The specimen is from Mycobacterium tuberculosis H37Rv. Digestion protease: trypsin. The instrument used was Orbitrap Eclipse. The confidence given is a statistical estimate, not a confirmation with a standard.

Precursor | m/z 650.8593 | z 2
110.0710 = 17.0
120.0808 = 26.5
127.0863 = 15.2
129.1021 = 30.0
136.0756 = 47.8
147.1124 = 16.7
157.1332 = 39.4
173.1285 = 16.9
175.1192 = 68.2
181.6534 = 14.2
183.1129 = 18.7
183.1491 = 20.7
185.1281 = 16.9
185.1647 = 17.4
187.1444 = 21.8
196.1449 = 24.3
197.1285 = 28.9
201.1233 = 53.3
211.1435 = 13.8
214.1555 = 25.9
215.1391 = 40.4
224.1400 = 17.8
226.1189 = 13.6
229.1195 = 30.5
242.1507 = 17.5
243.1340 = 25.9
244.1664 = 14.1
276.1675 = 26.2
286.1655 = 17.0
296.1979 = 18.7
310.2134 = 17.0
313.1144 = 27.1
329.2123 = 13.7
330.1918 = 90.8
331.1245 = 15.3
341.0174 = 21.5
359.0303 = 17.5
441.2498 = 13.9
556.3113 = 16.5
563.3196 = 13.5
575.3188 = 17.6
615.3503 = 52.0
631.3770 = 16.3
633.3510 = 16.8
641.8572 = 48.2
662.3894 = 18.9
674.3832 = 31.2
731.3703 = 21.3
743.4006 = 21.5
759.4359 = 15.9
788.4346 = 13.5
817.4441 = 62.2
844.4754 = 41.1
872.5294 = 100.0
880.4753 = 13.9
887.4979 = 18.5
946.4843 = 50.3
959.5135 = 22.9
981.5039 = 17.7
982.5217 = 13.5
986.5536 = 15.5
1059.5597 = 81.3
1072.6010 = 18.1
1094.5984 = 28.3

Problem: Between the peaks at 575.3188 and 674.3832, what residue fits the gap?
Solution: A gap of 99.0644 fits valine (V), residue mass 99.0684.

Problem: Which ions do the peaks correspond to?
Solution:
175.12 y1
276.17 y2
575.32 y5
674.38 y6
844.48 y8
959.51 y9
1072.60 y10
229.12 b2
201.12 a2
641.86 precursor-H2O(2+)

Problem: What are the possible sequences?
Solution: VELDGIVLADTR
Reliability: 0.99
Could also be: -
Probable second peptide in the scan: ADSGVPIVMLTAK (2+), giving y1 147.11, b4 331.12, y5 563.32, y6 662.39, y8 872.53